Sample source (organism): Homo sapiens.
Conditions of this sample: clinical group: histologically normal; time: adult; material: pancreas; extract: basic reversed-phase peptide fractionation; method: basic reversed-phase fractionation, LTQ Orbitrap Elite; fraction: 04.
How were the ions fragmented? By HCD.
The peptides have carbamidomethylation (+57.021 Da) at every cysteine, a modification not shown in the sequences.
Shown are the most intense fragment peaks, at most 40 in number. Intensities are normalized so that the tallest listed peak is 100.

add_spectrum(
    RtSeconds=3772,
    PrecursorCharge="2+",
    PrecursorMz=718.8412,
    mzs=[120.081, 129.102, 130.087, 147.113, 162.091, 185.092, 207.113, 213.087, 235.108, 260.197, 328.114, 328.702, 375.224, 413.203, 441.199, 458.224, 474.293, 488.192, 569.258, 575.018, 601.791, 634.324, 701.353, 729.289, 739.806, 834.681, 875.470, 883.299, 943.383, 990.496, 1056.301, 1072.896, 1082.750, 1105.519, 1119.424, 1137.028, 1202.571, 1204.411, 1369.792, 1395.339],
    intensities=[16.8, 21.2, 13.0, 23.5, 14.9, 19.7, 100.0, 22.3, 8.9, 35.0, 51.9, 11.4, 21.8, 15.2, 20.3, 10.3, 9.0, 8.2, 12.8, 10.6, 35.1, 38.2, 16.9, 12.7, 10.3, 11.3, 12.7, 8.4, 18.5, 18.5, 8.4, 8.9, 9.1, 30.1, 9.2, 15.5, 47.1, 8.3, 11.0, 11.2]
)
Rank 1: SFPDDLQCVDLK (secure)
Monoisotopic mass: 1435.6653 Da
Matched intensity: 72%
Bonds covered: 9 of 11
Protein: Kallikrein-1 (KLK1, P06870)
Assigned peaks: y1 147.113, y2 260.197, y3 375.224, y4 474.293, y5 634.324, y7 875.470, y8 990.496, y9 1105.519, y10 1202.571, y10 2+ 601.791, b2 235.108, y1-H2O 129.102, y1-NH3 130.087, a2 207.113, int PD-CO 185.092, int PD 213.087, int PDD 328.114, int PDDL 441.199, int PDDLQ 569.258, int PDDLQC 729.289, imm. F 120.081